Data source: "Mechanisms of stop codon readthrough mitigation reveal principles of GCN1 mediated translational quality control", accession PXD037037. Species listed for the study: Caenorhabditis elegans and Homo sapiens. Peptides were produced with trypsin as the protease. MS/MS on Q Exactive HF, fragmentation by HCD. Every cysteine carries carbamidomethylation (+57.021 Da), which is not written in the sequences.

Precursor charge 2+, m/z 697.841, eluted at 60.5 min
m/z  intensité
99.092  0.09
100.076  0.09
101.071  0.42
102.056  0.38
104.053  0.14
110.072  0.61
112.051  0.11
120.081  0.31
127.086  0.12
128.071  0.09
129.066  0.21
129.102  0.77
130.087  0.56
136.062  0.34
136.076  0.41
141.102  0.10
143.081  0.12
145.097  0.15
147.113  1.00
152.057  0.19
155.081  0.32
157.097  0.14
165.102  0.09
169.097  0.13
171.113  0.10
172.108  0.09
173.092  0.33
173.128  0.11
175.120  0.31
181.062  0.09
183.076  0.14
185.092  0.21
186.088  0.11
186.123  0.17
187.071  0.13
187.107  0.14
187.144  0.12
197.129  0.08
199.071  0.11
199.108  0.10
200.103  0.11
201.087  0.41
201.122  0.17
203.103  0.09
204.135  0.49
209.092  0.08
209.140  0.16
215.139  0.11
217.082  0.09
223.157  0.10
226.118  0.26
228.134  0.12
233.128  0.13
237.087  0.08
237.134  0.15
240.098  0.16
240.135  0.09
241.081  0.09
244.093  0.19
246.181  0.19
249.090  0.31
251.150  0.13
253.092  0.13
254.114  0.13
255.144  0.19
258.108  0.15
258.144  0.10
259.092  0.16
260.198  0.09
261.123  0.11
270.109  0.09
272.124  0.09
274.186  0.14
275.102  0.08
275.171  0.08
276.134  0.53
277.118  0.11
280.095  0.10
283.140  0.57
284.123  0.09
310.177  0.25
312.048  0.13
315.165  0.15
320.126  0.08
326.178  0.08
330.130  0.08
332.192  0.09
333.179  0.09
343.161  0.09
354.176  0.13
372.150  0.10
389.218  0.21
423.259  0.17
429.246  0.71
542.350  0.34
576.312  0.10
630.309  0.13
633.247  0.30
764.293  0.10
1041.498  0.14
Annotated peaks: 147.113 y1 +K, 204.135 y2 +G, 275.171 y3 +A, 332.192 y4 +G, 429.246 y5 +P, 576.312 y6 +F, 1041.498 y10, 155.081 b2 +PG, 283.140 b3 +Q, 354.176 b4 +A, 129.102 y1-H2O, 130.087 y1-NH3, 186.123 y2-H2O, 187.107 y2-NH3, 258.144 y3-NH3, 315.165 y4-NH3, 127.086 a2, 255.144 a3, 186.088 internal GAG, 226.118 internal PGA, 101.071 Imm-Q, 120.081 Imm-F, 136.076 Imm-Y
Sequence: PGQASTYNFPGAGK
Assignment confidence: 99%
Mods: none
Monoisotopic mass: 1393.6626 Da
Explained intensity: 38%
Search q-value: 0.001
Protein: BRCT domain-containing protein (CELE_Y37E11B.10, H2KY66)
Taxon: Caenorhabditis elegans
Measured neutral mass: 1393.667 Da
Stretches of unproven order: P1-G2, S5-N8